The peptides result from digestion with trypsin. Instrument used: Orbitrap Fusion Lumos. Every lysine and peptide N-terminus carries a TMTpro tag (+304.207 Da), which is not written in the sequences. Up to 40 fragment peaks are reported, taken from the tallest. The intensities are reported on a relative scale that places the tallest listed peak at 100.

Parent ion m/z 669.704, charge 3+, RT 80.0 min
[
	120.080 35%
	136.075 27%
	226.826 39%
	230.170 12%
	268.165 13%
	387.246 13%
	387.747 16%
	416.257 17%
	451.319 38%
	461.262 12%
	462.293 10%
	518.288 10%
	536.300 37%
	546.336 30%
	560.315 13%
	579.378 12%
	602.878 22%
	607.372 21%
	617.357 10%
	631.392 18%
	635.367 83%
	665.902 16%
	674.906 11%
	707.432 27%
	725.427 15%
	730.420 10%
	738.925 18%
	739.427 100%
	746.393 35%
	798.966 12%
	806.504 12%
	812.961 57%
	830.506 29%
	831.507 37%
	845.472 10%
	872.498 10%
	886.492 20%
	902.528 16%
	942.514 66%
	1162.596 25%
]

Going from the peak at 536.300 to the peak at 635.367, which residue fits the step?
Measured gap 99.067 versus residue mass 99.068: a match to valine (V).

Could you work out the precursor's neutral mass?
The calculation (m/z − 1.00728) × 3 returns 2006.090 Da.

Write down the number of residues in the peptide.
Peptide length = 16 residues.

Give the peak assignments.
y5: 560.315
y6 +W: 746.393
y8 +PV: 942.514
y10 +GY: 1162.596
b3 +GSS: 536.300
b4 +V: 635.367
b7 +PIG: 902.528
b3-18: 518.288
b4-18: 617.357
a4: 607.372
PIG internal: 268.165
imm Y: 136.075

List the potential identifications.
GSSVPIGYPVWNTGLR - 99%

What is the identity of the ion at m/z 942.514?
The ion observed at m/z 942.514 is y8. It represents the last 8 residues (PVWNTGLR), charge 1+.

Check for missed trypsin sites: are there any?
Zero missed sites.